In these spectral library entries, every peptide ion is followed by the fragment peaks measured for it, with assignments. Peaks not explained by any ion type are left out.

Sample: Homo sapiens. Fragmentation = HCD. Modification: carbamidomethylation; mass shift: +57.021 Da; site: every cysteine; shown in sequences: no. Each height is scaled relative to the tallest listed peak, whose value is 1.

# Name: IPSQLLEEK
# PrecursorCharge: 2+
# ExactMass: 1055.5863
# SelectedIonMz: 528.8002
Product m/z;Height;Ion
129.10;0.17;y1-H2O
130.09;0.09;y1-NH3
147.11;0.12;y1
157.10;0.09;internal PS-CO
167.08;0.02;internal PS-H2O
183.15;0.12;a2
185.09;0.13;internal PS
211.14;0.10;b2
258.14;0.14;y2-H2O
276.16;0.14;y2
295.14;0.03;internal PSQ-H2O
313.15;0.05;internal PSQ
387.19;0.05;y3-H2O
426.24;0.04;b4
463.26;0.03;y8-H2O^2
472.26;1.00;y8^2
518.28;0.05;y4
539.32;0.09;b5
631.36;0.04;y5
668.36;0.03;internal PSQLLE
759.43;0.05;y6
846.46;0.49;y7
943.51;0.34;y8
//
Estimated confidence: almost certain

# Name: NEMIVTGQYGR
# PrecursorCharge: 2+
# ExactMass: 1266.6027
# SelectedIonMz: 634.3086
Product m/z;Height;Ion
136.08;0.12;imm(Y)
159.08;0.03;internal TG
175.12;0.06;y1
216.10;0.18;a2
226.08;0.16;b2-H2O
232.14;0.03;y2
244.09;0.69;b2
357.12;0.04;b3-H2O
358.10;0.04;b3-NH3
375.13;0.66;b3
395.20;0.05;y3
488.22;0.14;b4
580.28;0.24;y5
681.33;0.72;y6
780.40;1.00;y7
893.48;0.57;y8
1024.53;0.44;y9
//
Estimated confidence: almost certain

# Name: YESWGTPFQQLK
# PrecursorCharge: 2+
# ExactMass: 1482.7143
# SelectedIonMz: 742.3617
Product m/z;Height;Ion
101.07;0.02;imm(Q)
120.08;0.05;imm(F)
129.10;0.08;y1-H2O
130.09;0.07;y1-NH3
136.08;1.00;imm(Y)
147.11;0.10;y1
159.09;0.26;imm(W)
217.13;0.05;internal PF-CO
245.13;0.03;internal PF
246.12;0.22;internal SW-CO
257.12;0.02;internal QQ
260.20;0.06;y2
265.12;0.73;a2
274.12;0.20;internal SW
293.11;0.54;b2
331.14;0.02;internal SWG
345.15;0.02;internal WGT
362.13;0.16;b3-H2O
370.24;0.05;y3-H2O
371.23;0.07;y3-NH3
373.19;0.14;internal PFQ
380.14;0.20;b3
388.25;0.08;y3
422.24;0.04;y7-H2O^2
450.75;0.05;y8-H2O^2
498.30;0.05;y4-H2O
499.29;0.10;y4-NH3
501.25;0.13;internal PFQQ
516.31;0.10;y4
548.21;0.02;b4-H2O
605.23;0.03;b5-H2O
614.33;0.08;internal PFQQL
663.38;0.06;y5
760.43;0.83;y6
861.48;0.13;y7
900.49;0.13;y8-H2O
918.50;0.44;y8
1104.58;0.10;y9
1173.60;0.03;y10-H2O
1191.62;0.20;y10
1320.66;0.02;y11
//
Estimated confidence: almost certain

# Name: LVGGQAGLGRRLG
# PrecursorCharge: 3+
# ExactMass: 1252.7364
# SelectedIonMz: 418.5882
Product m/z;Height;Ion
112.09;0.02;imm(R-NH3)
115.05;0.04;internal GG
129.07;0.01;internal AG
158.09;0.02;internal GQ-CO
185.17;0.44;a2
186.09;0.03;internal GQ
213.16;0.06;b2
243.11;0.10;internal GGQ
314.15;0.03;internal GGQA
328.20;0.02;y3-NH3
345.23;0.05;y3
364.73;0.03;y7^2
400.25;0.04;y8^2
446.76;0.01;b10-NH3^2
455.27;0.01;b10^2
455.77;0.02;y9-NH3^2
464.28;0.03;y9^2
492.79;0.06;y10^2
512.79;0.05;y11-NH3^2
521.30;1.00;y11^2
541.32;0.12;y5-NH3
558.35;0.02;y5
570.84;0.15;y12^2
654.41;0.03;y6-NH3
711.43;0.16;y7-NH3
728.46;0.03;y7
782.47;0.12;y8-NH3
799.49;0.02;y8
//
Estimated confidence: almost certain

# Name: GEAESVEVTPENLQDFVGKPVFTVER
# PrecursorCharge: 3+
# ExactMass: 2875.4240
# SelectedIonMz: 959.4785
Product m/z;Height;Ion
175.12;0.17;y1
187.07;0.37;b2
187.11;0.15;internal SV
201.09;0.33;internal EA
229.12;0.25;internal VE
258.11;0.35;b3
263.10;0.10;internal DF
288.12;0.20;internal AES
298.14;0.17;internal ESV-H2O
304.16;0.09;y2
316.15;0.14;internal ESV
341.14;0.26;internal PEN
454.23;0.14;internal PENL
504.27;0.17;y4
651.35;0.20;y5
697.31;0.14;internal PENLQD
847.46;1.00;y7
874.96;0.14;y15^2
988.01;0.88;y17^2
1032.58;0.80;y9
1038.54;0.49;y18^2
1131.65;0.37;y10
1152.58;0.29;y20^2
1278.71;0.43;y11
1393.75;0.36;y12
//
Estimated confidence: almost certain